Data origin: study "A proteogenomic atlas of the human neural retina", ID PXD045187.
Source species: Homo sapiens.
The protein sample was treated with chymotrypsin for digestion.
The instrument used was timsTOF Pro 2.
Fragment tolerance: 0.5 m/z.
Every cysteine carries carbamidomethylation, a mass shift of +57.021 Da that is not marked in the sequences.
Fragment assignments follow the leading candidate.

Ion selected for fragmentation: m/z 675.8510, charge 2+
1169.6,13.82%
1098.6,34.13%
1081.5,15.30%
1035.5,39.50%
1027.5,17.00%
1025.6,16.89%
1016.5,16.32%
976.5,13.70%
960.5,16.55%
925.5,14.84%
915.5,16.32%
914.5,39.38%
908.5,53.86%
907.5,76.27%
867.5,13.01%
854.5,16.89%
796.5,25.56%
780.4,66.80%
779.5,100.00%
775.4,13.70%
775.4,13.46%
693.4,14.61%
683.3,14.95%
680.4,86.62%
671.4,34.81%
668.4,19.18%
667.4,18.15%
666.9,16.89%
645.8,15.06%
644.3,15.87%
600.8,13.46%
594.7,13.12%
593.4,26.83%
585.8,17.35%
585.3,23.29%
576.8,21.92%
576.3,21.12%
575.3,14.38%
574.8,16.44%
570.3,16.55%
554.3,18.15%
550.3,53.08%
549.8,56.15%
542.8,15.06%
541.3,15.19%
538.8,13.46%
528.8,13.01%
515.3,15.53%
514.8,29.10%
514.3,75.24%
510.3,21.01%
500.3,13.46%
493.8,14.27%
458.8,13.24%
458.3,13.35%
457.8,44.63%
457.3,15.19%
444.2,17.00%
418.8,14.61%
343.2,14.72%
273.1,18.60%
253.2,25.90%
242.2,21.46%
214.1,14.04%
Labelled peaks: y2 +AY = 253.2, y5 +RIA = 593.4, y6 +S = 680.4, y7 +V = 779.5, y8 +Q = 907.5, y9 +Q = 1035.5, y10^2 +L = 574.8, b4 = 444.2, b6 +QV = 671.4, b8 +SR = 914.5, b8^2 = 457.8, b9 +I = 1027.5, b9^2 = 514.3, b10 +A = 1098.6, b10^2 = 549.8, b11 +A = 1169.6, y5-18 = 575.3, y5-17 = 576.3, b5-18 = 554.3, b10-17 = 1081.5, parent-18^2 = 666.9, y8 isotope = 908.5, b8 isotope = 915.5
Possible peptides:
  SDLQQVSRIAAY | very high
Mods: none | Molecular formula: C58H95N17O20 | Bond coverage: 10 of 11 | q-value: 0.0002 | From protein: Ragulator complex protein LAMTOR1 (LAMTOR1, Q6IAA8) | Position in protein: 127-138 | Taxon: Homo sapiens | Order taken from the database: S1-D2